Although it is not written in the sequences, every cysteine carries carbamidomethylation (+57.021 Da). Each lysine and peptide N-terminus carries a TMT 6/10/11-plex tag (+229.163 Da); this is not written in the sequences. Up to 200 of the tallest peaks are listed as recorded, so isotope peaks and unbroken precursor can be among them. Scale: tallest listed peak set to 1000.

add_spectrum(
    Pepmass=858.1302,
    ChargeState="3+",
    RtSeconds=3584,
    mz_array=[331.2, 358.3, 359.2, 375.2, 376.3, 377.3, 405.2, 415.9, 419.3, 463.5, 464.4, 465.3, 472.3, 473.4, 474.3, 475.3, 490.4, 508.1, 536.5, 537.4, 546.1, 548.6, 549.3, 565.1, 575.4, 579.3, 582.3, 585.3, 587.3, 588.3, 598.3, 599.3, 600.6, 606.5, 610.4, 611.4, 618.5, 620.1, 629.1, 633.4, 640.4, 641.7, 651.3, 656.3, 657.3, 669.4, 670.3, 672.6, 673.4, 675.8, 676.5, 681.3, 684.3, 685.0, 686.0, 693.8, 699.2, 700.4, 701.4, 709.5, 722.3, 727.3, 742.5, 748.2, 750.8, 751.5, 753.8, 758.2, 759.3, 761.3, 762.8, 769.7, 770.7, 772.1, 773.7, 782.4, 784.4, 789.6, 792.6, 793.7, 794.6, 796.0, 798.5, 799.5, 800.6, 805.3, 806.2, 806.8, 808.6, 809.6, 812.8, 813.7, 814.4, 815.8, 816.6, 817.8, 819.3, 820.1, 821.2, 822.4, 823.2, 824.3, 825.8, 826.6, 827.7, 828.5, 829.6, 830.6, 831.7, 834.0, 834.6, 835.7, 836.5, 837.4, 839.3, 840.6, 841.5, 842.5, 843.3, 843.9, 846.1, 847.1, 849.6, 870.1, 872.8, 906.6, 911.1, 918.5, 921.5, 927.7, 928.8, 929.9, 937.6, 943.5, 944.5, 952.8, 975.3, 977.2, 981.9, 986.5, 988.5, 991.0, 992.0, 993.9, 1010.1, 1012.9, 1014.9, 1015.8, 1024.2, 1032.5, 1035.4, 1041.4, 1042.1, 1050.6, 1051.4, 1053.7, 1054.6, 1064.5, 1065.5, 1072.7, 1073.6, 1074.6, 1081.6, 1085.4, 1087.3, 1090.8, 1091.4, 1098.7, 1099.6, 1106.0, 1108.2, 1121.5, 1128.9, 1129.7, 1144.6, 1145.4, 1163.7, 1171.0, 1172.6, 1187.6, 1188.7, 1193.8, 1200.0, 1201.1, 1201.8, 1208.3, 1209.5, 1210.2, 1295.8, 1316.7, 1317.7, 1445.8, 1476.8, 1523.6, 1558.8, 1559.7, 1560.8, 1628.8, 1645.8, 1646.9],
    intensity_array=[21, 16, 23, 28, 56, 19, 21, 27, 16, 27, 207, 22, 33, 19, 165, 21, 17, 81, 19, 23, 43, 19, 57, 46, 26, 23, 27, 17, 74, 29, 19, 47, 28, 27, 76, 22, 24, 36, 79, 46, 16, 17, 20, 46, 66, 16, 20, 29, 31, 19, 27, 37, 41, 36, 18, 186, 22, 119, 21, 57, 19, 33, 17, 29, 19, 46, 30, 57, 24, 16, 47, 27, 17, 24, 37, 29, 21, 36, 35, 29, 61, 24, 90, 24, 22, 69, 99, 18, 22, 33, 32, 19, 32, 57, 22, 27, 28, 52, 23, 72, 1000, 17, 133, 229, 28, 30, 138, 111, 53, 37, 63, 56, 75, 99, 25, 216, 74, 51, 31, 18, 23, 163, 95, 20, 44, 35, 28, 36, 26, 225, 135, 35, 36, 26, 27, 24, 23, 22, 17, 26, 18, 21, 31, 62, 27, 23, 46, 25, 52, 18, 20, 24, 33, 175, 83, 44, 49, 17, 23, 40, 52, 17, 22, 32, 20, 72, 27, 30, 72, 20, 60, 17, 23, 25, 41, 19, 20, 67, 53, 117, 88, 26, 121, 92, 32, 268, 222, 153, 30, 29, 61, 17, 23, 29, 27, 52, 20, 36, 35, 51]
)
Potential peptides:
  EDILENEDEQNSPPKK (confident)
Calculated monoisotopic mass: 2571.3637 Da; Mass error: +2.0 ppm; Backbone bonds with an ion: 11 of 15; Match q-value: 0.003; Protein: Sister chromatid cohesion protein PDS5 homolog B (PDS5B, Q9NTI5); Residues: 1272-1287; Observed mass: 2571.369 Da; Stretches of unproven order: E1-D2, E7-D8, Q10-N11, P14-K15
Assignments: 823.2 [b12^2+], 927.7 [y4], 464.4 [y4^2+], 693.8 [y8^2+], 474.3 [b2], 829.6 [b5], 928.8 [y4 isotope], 700.4 [b4], 1187.6 [b8], 830.6 [y3], 1188.7 [b8 isotope], 508.1 [y5^2+], 587.3 [b3], 376.3 [y1], 831.7 [y3 isotope], 1054.6 [b7-H2O], 1645.8 [b12], 1316.7 [b9], 588.3 [b3 isotope], 1558.8 [b11], 943.5 [b6], 701.4 [b4 isotope], 475.3 [b2 isotope], 377.3 [y1 isotope]

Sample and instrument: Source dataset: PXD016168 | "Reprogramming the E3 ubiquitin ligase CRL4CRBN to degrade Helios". Sample species: Homo sapiens. Sample conditions: run type: fraction series; strain: Jurkat; material: cells; health: T-cell acute lymphoblastic leukemia cell line; time: 4 hours; tmt channels: vehicle (DMSO) x3, ALV1 1 µM, ALV2 1 µM; fraction: 16. The protein sample was treated with trypsin for digestion. Peptides were fragmented with CID and the spectra were recorded on Orbitrap Fusion Lumos. MS2 resolution: low (0.5 m/z tolerance).